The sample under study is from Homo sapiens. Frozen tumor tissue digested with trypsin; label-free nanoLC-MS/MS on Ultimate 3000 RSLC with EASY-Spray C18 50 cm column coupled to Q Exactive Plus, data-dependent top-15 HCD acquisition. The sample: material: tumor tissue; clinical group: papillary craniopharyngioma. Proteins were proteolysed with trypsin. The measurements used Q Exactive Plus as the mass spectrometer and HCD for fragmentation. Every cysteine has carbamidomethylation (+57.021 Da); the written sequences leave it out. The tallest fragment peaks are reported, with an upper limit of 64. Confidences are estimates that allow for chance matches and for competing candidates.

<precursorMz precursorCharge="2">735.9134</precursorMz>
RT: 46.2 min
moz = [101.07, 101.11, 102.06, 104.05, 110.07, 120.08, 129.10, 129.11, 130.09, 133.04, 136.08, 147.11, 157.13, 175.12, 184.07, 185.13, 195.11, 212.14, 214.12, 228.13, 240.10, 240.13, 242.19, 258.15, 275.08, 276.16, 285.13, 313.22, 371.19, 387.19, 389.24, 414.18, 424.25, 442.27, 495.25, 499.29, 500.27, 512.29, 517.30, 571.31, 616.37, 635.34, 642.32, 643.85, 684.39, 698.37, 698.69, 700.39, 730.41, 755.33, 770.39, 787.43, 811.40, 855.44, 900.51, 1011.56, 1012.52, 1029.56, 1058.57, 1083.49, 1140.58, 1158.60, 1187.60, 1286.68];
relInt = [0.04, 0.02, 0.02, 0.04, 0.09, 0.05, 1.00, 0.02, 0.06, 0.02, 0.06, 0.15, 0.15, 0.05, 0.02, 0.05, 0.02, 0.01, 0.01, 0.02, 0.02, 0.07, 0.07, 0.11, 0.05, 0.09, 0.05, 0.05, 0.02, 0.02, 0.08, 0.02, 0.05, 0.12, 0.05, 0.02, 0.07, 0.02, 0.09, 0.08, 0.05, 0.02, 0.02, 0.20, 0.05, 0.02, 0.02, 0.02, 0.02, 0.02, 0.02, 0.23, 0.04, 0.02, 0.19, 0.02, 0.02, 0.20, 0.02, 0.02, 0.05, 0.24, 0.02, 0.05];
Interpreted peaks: y1+ = 147.11, y2+ = 276.16, y3+ = 389.24, y4+ = 517.30, y5+ = 616.37, y6+ = 730.41, y7+ = 787.43, y8+ = 900.51, y9+ = 1029.56, y10+ = 1158.60, y11+ = 1286.68, y11++ = 643.85, y12++ = 700.39, b2+ = 185.13, b3+ = 313.22, b4+ = 442.27, b5+ = 571.31, b6+ = 684.39, b8+ = 855.44, y1-H2O+ = 129.10, y1-NH3+ = 130.09, y2-H2O+ = 258.15, y4-H2O+ = 499.29, y4-NH3+ = 500.27, y7-NH3+ = 770.39, y9-H2O+ = 1011.56, y9-NH3+ = 1012.52, y10-H2O+ = 1140.58, y11-NH3++ = 635.34, b4-H2O+ = 424.25, a2+ = 157.13, internal NV = 214.12, internal VQ = 228.13, internal LK = 242.19, internal QLE = 371.19, internal KEE = 387.19, immonium Q = 101.07, immonium K = 101.11, immonium E = 102.06
Leading candidate: ALKEEIGNVQLEK [very high]
Mods: none
Elemental formula: C64H111N17O22
Precursor mass error: +2.2 ppm
Intensity explained: 82%
Cleavages seen: 12 of 12
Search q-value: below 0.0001
Protein: Kinectin (KTN1, Q86UP2)
Position in protein: 840-852
Observed mass: 1469.812 Da